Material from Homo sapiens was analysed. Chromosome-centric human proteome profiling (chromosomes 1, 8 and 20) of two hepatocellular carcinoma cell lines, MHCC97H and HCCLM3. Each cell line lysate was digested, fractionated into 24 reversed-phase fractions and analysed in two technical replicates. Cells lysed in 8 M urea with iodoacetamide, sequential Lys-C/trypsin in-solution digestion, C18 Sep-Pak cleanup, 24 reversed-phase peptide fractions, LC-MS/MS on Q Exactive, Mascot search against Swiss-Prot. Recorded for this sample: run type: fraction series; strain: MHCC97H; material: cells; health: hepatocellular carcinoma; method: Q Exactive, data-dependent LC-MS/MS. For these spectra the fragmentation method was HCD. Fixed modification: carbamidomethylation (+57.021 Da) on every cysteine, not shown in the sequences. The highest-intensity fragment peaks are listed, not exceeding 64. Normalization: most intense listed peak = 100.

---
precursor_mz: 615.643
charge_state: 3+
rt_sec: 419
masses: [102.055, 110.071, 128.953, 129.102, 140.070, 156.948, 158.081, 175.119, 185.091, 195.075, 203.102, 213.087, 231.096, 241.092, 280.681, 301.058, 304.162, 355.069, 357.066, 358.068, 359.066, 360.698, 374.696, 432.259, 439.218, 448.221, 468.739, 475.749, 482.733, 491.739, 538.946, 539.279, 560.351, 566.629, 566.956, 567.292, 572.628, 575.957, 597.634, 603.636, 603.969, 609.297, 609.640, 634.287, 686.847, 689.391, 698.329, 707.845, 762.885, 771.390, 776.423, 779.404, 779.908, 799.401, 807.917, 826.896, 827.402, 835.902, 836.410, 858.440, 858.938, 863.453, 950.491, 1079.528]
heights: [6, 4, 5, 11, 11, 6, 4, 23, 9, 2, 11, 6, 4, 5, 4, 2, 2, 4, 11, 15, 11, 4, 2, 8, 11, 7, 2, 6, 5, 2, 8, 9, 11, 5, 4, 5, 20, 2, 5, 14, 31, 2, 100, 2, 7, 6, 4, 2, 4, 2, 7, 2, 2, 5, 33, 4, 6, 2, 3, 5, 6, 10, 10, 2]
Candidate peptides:
1. ETGGKRHESSSEKKER [99%]
Modified residues: none | Formula: C73H125N27O29 | Calculated monoisotopic mass: 1843.9137 Da | Bond coverage: 13 of 15 | From protein: Filaggrin (FLG, P20930) | Location: 146-161 | Species: Homo sapiens | Order not fixed by the main ion series: G4-K5, R6-H7
Annotation:
* 102.055 = a1+
* 110.071 = immonium H
* 175.119 = y1+
* 203.102 = a2+
* 213.087 = b2-H2O+
* 231.096 = b2+
* 280.681 = y4++
* 304.162 = y2+
* 374.696 = b7-H2O++
* 432.259 = y3+
* 439.218 = b8-H2O++
* 448.221 = b8++
* 475.749 = y8++
* 482.733 = b9-H2O++
* 491.739 = b9++
* 538.946 = y14+++
* 539.279 = y14+++ 13C
* 560.351 = y4+
* 572.628 = y15+++
* 609.640 = precursor-H2O+++
* 634.287 = b12-H2O++
* 686.847 = y11++
* 689.391 = y5+
* 698.329 = b13-H2O++
* 771.390 = b14++
* 776.423 = y6+
* 779.404 = y13++
* 779.908 = y13++ 13C
* 799.401 = y14-NH3++
* 807.917 = y14++
* 826.896 = b15-H2O++
* 827.402 = b15-NH3++
* 835.902 = b15++
* 836.410 = b15++ 13C
* 858.440 = y15++
* 858.938 = y15++ 13C
* 863.453 = y7+
* 950.491 = y8+
* 1079.528 = y9+